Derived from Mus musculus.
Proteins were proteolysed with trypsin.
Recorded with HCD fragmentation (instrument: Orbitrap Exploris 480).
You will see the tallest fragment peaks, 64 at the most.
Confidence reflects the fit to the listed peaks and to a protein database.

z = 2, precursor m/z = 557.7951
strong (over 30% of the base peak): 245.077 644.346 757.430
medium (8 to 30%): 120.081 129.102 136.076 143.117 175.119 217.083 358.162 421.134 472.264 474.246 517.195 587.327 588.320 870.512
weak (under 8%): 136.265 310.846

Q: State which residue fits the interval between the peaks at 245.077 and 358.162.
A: The spacing comes out at 113.085. That corresponds to leucine or isoleucine (L/I), residue mass 113.084.

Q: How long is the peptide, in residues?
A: It has 10 residues.

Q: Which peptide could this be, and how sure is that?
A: DEILGIANNR
Assignment confidence: 0.99

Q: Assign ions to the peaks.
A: {"175.119": "y1", "217.083": "a2", "245.077": "b2", "358.162": "b3", "474.246": "y4", "587.327": "y5", "644.346": "y6", "757.430": "y7", "870.512": "y8"}

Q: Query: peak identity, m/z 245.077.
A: Ion b2 is the peak at m/z 245.077: the first 2 residues (DE), charge 1+.